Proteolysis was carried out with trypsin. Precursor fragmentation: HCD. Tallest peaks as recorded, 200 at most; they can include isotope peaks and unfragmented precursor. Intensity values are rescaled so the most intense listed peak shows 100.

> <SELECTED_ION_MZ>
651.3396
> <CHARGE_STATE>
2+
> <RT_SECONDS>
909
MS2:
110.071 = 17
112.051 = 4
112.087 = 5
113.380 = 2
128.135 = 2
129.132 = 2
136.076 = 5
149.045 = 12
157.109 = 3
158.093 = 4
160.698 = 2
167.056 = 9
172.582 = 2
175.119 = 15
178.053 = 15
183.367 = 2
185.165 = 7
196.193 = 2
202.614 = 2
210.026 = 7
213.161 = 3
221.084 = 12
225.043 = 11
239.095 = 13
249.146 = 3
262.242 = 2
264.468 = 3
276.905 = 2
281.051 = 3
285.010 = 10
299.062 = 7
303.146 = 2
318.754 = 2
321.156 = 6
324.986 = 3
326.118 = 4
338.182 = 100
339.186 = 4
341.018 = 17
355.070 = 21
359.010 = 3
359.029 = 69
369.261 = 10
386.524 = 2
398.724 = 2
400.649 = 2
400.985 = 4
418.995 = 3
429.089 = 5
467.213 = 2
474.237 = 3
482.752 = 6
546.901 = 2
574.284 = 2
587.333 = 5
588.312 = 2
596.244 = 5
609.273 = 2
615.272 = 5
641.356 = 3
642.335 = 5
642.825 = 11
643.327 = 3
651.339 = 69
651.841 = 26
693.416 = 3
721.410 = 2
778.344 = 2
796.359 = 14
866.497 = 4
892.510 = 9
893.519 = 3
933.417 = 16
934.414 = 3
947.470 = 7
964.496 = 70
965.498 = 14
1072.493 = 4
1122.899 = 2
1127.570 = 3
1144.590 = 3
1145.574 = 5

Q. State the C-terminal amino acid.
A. R = arginine.

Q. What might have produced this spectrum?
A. VLRHSQQDYR
Match probability: 99%

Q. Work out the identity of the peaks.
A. 175.119 y1+, 338.182 y2+, 796.359 y6+, 933.417 y7+, 467.213 y7++, 213.161 b2+, 369.261 b3+, 721.410 b6+, 964.496 b8+, 482.752 b8++, 1127.570 b9+, 157.109 y1-H2O+, 158.093 y1-NH3+, 321.156 y2-NH3+, 778.344 y6-H2O+, 1072.493 y8-NH3+, 947.470 b8-NH3+, 474.237 b8-NH3++, 185.165 a2+, 693.416 a6+, 642.335 prec-H2O++, 642.825 prec-NH3++, 651.339 prec++, 110.071 immonium H, 112.087 immonium R-NH3, 136.076 immonium Y, 128.135 tag reporter, 129.132 tag reporter, 339.186 y2+ 13C, 643.327 prec-NH3++ 13C, 651.841 prec++ 13C, 934.414 y7+ 13C, 965.498 b8+ 13C

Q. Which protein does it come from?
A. Inositol 1,4,5-trisphosphate-gated calcium channel ITPR1 (Itpr1, P11881, Mus musculus), residues 559 to 568 (not unique: other genes encoding it, 1).

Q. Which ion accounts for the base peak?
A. It is y2+ at m/z 338.182: the last 2 residues (YR), charge 1+.

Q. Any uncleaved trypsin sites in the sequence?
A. 1 left uncut: after R3.